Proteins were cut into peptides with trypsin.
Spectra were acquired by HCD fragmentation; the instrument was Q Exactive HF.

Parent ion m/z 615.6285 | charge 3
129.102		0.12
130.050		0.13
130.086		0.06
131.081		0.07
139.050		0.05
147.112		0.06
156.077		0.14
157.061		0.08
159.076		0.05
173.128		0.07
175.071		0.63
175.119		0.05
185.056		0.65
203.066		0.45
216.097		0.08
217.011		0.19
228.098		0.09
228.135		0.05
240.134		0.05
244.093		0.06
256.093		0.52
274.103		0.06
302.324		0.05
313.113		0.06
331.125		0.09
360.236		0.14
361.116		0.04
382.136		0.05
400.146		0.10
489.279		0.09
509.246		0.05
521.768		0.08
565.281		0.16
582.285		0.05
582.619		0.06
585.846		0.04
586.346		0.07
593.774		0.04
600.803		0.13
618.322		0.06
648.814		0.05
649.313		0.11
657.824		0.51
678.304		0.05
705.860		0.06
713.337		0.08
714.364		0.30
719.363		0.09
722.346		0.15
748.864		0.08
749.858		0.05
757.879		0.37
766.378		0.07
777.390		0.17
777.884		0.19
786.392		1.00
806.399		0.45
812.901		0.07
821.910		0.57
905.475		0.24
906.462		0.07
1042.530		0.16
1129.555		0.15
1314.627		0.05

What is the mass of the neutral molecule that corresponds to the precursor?
Mass (neutral) 1843.864 Da, computed as (m/z − 1.00728) × 3.

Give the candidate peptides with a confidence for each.
DSAGSINASHVSTEEGRK (prob. 99%)

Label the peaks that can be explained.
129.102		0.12 y1-H2O
130.050		0.13 n/a
130.086		0.06 y1-NH3
131.081		0.07 int. SA-CO
139.050		0.05 n/a
147.112		0.06 y1
156.077		0.14 n/a
157.061		0.08 n/a
159.076		0.05 int. SA
173.128		0.07 n/a
175.071		0.63 a2
175.119		0.05 n/a
185.056		0.65 b2-H2O
203.066		0.45 b2
216.097		0.08 int. SAG
217.011		0.19 n/a
228.098		0.09 n/a
228.135		0.05 int. IN
240.134		0.05 n/a
244.093		0.06 n/a
256.093		0.52 b3-H2O
274.103		0.06 b3
302.324		0.05 n/a
313.113		0.06 b4-H2O
331.125		0.09 b4
360.236		0.14 y3
361.116		0.04 n/a
382.136		0.05 n/a
400.146		0.10 b5-H2O
489.279		0.09 y4
509.246		0.05 n/a
521.768		0.08 y9++
565.281		0.16 y10++
582.285		0.05 n/a
582.619		0.06 n/a
585.846		0.04 n/a
586.346		0.07 n/a
593.774		0.04 n/a
600.803		0.13 y11++
618.322		0.06 y5
648.814		0.05 y12-H2O++
649.313		0.11 y12-NH3++
657.824		0.51 y12++
678.304		0.05 n/a
705.860		0.06 y13-NH3++
713.337		0.08 n/a
714.364		0.30 y13++
719.363		0.09 y6
722.346		0.15 n/a
748.864		0.08 n/a
749.858		0.05 n/a
757.879		0.37 y14++
766.378		0.07 n/a
777.390		0.17 y15-H2O++
777.884		0.19 y15-NH3++
786.392		1.00 y15++
806.399		0.45 y7
812.901		0.07 y16-H2O++
821.910		0.57 y16++
905.475		0.24 y8
906.462		0.07 n/a
1042.530		0.16 y9
1129.555		0.15 y10
1314.627		0.05 y12

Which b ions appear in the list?
b2, b3 and b4.

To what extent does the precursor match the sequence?
A theoretical m/z of 615.6293 puts the error at -1.3 ppm.